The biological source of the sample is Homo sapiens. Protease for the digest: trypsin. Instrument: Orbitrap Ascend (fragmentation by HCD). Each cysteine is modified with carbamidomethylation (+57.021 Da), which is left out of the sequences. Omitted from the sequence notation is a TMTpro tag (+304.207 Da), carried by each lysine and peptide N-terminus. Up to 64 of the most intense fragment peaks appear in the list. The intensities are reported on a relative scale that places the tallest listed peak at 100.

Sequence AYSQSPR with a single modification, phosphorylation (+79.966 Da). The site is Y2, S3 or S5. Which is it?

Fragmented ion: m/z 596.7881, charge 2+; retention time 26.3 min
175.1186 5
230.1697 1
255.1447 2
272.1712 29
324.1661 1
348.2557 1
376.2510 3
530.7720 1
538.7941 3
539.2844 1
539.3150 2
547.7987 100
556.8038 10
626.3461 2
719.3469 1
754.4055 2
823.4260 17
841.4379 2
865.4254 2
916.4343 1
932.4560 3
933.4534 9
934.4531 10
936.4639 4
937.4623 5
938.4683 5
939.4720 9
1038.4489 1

Site = S5; peptide = AYSQS(ph)PR. S5 accounts for b3 at 626.3461 and b4 at 754.4055, which S3 cannot do. The assignment to S5 agrees with b2 at 539.3150, b3 at 626.3461 and b4 at 754.4055, while the assignment to Y2 does not.

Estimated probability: 99%
Peak assignments:
  547.7987 parent-H3PO4++
  272.1712 y2
  823.4260 b5-H3PO4
  175.1186 y1
  376.2510 b1
  626.3461 b3
  539.3150 b2
  255.1447 y2-NH3
  754.4055 b4
  719.3469 y6-H3PO4
  348.2557 a1